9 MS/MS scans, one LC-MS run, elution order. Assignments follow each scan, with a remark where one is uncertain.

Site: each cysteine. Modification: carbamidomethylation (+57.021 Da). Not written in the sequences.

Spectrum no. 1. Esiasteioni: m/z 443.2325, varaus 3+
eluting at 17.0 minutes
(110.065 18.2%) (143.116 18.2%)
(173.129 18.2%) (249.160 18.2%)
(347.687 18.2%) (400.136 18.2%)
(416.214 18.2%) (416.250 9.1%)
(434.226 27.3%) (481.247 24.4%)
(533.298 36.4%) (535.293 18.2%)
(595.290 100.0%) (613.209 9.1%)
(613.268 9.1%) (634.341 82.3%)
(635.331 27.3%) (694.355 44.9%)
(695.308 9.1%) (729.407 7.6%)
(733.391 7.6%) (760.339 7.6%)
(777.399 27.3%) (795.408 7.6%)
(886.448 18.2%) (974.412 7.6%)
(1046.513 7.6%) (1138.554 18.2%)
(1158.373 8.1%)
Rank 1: IHTENVTVEASK
Confidence: 90%
Mods: none; Chemical formula: C56H94N16O21; Monoisotopic mass: 1326.6779 Da; Intensity explained: 60%; Protein match: 2-hydroxyacyl-CoA lyase (LOC101501749, A0A1S2XGX2); Protein positions: 191-202; Taxon: Cicer arietinum
Labelled peaks:
m/z 347.687: b6++
m/z 416.214: y4-H2O
m/z 434.226: y4
m/z 481.247: b4
m/z 533.298: y5
m/z 595.290: b5
m/z 634.341: y6
m/z 694.355: b6
m/z 777.399: b7-H2O
m/z 795.408: b7

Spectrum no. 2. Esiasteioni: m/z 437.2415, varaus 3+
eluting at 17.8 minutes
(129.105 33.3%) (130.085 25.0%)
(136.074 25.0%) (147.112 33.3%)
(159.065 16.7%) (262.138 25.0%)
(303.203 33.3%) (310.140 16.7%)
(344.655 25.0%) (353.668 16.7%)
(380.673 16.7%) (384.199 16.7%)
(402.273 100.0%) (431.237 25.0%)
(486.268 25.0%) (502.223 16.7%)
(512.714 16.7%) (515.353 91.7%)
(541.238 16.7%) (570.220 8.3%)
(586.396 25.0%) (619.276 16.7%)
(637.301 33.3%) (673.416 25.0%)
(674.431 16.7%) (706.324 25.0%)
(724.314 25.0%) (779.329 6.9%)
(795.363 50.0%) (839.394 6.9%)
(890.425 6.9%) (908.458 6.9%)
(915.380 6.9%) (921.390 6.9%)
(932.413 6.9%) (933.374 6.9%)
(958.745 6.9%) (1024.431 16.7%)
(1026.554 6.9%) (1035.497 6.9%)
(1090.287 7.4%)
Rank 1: YKGGSGSSALVVGK
Confidence: 90%
Mods: none; Chemical formula: C57H96N16O19; Monoisotopic mass: 1308.7038 Da; Intensity explained: 64%; Protein match: Protein EXORDIUM-like 2 (LOC101501714, A0A1S2YI52); Protein positions: 92-105; Taxon: Cicer arietinum
Labelled peaks:
m/z 130.085: y1-NH3
m/z 136.074: imm Y
m/z 147.112: y1
m/z 303.203: y3
m/z 310.140: b7-H2O++
m/z 353.668: b8-H2O++
m/z 402.273: y4
m/z 431.237: precursor-H2O+++
m/z 515.353: y5
m/z 586.396: y6
m/z 619.276: b7-H2O
m/z 637.301: b7
m/z 673.416: y7
m/z 706.324: b8-H2O
m/z 724.314: b8
m/z 795.363: b9
m/z 890.425: b10-H2O
m/z 908.458: b10

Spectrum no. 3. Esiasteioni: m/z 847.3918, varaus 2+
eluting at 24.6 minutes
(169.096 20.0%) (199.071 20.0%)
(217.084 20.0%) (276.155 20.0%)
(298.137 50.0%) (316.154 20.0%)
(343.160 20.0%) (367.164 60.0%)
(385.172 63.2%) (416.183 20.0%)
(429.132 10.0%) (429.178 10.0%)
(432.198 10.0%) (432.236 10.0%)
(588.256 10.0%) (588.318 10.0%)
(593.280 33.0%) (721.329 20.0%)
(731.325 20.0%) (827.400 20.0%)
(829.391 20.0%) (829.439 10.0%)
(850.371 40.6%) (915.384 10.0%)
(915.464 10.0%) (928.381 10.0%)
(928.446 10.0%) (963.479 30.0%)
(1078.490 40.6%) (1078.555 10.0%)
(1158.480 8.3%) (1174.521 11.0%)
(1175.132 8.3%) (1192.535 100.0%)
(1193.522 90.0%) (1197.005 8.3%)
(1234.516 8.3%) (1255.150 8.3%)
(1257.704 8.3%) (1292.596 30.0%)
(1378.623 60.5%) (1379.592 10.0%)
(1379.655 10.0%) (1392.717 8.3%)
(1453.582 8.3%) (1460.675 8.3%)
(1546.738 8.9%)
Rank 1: ESVSVNDIEQSTEEK
Confidence: 99%
Mods: none; Chemical formula: C68H112N18O32; Monoisotopic mass: 1692.7690 Da; Intensity explained: 57%; Protein match: LOW QUALITY PROTEIN: nuclear pore complex protein NUP50A-like (LOC101493122, A0A3Q7YC92); Taxon: Cicer arietinum
Labelled peaks:
m/z 199.071: b2-H2O
m/z 217.084: b2
m/z 276.155: y2
m/z 298.137: b3-H2O
m/z 316.154: b3
m/z 343.160: internal NDI
m/z 385.172: b4-H2O
m/z 588.256: y10-NH3++
m/z 593.280: y5
m/z 721.329: y6
m/z 731.325: b7
m/z 850.371: y7
m/z 963.479: y8
m/z 1078.490: y9
m/z 1174.521: y10-H2O
m/z 1192.535: y10
m/z 1378.623: y12
m/z 1460.675: y13-NH3
m/z 1546.738: y14-H2O

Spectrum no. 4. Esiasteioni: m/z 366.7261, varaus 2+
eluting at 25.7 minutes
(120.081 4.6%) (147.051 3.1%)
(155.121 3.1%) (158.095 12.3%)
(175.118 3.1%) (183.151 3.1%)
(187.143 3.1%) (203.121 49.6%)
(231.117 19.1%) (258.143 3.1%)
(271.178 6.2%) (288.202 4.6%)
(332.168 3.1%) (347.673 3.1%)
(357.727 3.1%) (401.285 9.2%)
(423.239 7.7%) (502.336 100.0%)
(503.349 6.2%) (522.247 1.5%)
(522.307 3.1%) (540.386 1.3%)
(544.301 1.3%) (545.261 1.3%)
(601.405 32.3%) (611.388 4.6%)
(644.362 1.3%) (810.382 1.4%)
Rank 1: no peptide assigned

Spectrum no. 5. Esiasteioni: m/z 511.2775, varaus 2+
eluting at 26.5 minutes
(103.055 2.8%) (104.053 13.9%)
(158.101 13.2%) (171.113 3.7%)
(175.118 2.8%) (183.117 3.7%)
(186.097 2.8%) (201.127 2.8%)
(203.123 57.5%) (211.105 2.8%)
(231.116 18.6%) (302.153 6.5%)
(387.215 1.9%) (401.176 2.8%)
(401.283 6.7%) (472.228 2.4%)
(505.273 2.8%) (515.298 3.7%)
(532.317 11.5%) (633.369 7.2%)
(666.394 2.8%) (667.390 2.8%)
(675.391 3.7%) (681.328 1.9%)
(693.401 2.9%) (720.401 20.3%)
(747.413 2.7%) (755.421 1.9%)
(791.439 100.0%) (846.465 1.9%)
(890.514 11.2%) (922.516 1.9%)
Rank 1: MVASTPFIR
Confidence: 99%
Mods: none; Chemical formula: C46H76N12O12S; Monoisotopic mass: 1020.5426 Da; Intensity explained: 81%; Protein match: asparagine--tRNA ligase (LOC101493335, A0A1S2YF32); Protein positions: 400-408; Taxon: Cicer arietinum
Labelled peaks:
m/z 104.053: imm M
m/z 171.113: internal VA
m/z 175.118: y1
m/z 203.123: a2
m/z 231.116: b2
m/z 302.153: b3
m/z 387.215: y7-H2O++
m/z 472.228: b5-H2O
m/z 515.298: y4-NH3
m/z 532.317: y4
m/z 633.369: y5
m/z 720.401: y6
m/z 791.439: y7
m/z 890.514: y8

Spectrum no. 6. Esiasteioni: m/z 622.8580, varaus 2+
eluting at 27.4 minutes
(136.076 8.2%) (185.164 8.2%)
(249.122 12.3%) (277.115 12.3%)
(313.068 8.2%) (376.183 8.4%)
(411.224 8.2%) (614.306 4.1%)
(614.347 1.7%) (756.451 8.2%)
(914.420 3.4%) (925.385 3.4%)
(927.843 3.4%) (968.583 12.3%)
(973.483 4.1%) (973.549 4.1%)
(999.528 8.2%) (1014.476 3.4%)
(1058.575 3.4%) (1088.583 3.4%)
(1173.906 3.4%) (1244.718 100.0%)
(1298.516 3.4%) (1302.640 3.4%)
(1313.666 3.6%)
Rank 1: EFVLSLQRPR
Confidence: 90%
Mods: none; Chemical formula: C56H93N17O15; Monoisotopic mass: 1243.7037 Da; Intensity explained: 24%; Protein match: 6-phosphogluconate dehydrogenase, decarboxylating (LOC101506872, A0A1S2YEI9); Protein positions: 65-74; Taxon: Cicer arietinum
Labelled peaks:
m/z 249.122: a2
m/z 277.115: b2
m/z 376.183: b3
m/z 614.347: precursor-NH3++
m/z 756.451: y6
m/z 968.583: y8
m/z 973.549: b8

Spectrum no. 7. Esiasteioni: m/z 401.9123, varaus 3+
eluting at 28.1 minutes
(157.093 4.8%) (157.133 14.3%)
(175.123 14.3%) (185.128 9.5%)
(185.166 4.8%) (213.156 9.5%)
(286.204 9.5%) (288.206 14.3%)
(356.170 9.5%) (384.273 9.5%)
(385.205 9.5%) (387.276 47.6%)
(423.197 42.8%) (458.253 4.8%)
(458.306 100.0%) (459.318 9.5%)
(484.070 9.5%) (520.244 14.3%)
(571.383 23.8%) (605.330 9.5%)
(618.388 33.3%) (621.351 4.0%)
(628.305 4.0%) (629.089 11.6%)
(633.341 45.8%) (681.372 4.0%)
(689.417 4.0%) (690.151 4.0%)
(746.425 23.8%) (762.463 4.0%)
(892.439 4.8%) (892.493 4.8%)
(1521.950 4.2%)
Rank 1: VHGEPLLAVIR
Confidence: 99%
Mods: none; Chemical formula: C55H94N16O14; Monoisotopic mass: 1202.7135 Da; Intensity explained: 64%; Protein match: Brefeldin A-inhibited guanine nucleotide-exchange protein 5 (LOC101501224, A0A1S2YPU7); Protein positions: 204-214; Taxon: Cicer arietinum
Labelled peaks:
m/z 175.123: y1
m/z 286.204: y5++
m/z 288.206: y2
m/z 387.276: y3
m/z 423.197: b4
m/z 458.306: y4
m/z 520.244: b5
m/z 571.383: y5
m/z 633.341: b6
m/z 746.425: b7

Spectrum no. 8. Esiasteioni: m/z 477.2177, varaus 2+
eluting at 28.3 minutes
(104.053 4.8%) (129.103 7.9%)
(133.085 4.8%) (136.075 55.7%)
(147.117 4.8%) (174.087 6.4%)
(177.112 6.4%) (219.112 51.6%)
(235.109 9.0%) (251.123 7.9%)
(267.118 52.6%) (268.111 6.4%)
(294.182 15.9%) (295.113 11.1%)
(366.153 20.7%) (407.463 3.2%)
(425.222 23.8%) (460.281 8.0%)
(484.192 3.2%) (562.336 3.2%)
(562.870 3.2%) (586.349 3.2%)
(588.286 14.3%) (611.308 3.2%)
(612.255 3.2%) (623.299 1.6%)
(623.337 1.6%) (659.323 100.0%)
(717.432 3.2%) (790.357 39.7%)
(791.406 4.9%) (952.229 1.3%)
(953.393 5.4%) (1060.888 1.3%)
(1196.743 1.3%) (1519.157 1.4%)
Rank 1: YMAYMFK
Confidence: 99%
Mods: none; Chemical formula: C46H64N8O10S2; Monoisotopic mass: 952.4187 Da; Intensity explained: 68%; Protein match: Glyceraldehyde-3-phosphate dehydrogenase (LOC101504216, A0A1S2XFW9); Protein positions: 123-129; Taxon: Cicer arietinum
Labelled peaks:
m/z 104.053: imm M
m/z 129.103: y1-H2O
m/z 136.075: imm Y
m/z 235.109: internal AY
m/z 267.118: a2
m/z 294.182: y2
m/z 295.113: b2
m/z 425.222: y3
m/z 588.286: y4
m/z 659.323: y5
m/z 790.357: y6

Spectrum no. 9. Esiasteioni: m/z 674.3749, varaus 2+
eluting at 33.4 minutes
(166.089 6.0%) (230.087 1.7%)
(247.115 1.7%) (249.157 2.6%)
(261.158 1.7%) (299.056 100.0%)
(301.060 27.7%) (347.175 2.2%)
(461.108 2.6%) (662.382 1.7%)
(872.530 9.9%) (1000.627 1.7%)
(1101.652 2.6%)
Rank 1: VM(ox)TQPINLIFR
Confidence: 60%
Could also be: none of these (prob. 40%)
Labelled peaks:
m/z 247.115: b2
m/z 872.530: y7
m/z 1101.652: y9

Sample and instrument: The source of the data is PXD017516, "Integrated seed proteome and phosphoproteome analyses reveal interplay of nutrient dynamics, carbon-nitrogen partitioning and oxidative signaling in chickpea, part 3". The sample comes from Cicer arietinum. Phenol extraction with methanolic ammonium acetate precipitation, TFE-based in-solution trypsin digestion, TiO2 phosphopeptide enrichment; LC-MS/MS on TripleTOF 6600. The digestion used trypsin. These spectra were measured on TripleTOF 6600.